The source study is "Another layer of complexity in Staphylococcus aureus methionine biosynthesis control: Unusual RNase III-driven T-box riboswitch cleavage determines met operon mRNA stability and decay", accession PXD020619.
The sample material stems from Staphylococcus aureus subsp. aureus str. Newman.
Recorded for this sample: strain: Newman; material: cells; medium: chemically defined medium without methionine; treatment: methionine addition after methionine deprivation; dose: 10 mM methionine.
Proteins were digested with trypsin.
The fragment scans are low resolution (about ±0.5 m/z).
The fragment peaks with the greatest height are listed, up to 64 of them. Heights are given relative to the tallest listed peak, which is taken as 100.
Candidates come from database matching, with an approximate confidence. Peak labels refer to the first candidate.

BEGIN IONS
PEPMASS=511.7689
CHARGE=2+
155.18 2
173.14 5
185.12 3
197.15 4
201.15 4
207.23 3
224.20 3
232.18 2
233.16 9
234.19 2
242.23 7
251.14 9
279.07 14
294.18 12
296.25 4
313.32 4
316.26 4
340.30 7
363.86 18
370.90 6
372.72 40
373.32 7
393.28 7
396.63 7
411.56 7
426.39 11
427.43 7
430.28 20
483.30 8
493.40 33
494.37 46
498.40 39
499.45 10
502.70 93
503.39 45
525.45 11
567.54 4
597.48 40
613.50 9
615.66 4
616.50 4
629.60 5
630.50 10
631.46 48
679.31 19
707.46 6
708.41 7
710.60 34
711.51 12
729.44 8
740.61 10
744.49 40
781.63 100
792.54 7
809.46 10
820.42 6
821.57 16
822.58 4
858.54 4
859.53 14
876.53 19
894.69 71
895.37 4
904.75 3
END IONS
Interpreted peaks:
251.14: a2
279.07: b2
294.18: y2
363.86: y6-H2O²⁺
372.72: y6²⁺
393.28: y3
430.28: y7²⁺
494.37: y4
502.70: prec-H2O²⁺
613.50: y5-H2O
631.46: y5
729.44: b6
744.49: y6
858.54: b7-H2O
859.53: y7
876.53: b7
Top hit: YDIHTVFK (0.99)
Mods: none; Elemental formula: C49H71N11O13; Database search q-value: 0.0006; Protein's organism: Staphylococcus aureus; Order taken from the database: none